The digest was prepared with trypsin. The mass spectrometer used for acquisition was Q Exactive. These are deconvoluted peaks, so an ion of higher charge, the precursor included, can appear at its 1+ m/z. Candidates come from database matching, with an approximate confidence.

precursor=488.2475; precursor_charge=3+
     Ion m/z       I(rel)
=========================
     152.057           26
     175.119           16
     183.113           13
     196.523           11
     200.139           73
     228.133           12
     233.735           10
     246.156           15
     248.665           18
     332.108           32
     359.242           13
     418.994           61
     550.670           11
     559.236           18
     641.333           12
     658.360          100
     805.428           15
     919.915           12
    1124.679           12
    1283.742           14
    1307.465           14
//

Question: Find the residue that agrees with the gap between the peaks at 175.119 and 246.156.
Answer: Gap of 71.037 observed, consistent with residue mass 71.037 for alanine (A).

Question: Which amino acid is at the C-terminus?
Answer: R, arginine.

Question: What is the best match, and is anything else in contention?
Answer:
  NLSEDVFGNQLAR	almost certain, 99%

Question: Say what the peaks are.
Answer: 658.360 y6, 200.139 a2, 332.108 int SED, 559.236 b5, 175.119 y1, 805.428 y7, 246.156 y2, 359.242 y3, 641.333 y6-NH3, 228.133 b2

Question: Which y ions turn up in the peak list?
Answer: y1, y2, y3, y6 and y7.

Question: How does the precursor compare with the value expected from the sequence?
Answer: Compared with the calculated m/z (488.2477), the error amounts to -0.4 ppm.

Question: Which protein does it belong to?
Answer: Ribosome production factor 2 homolog (Y54E10A.10, Q9N3F0), residues 251 to 263.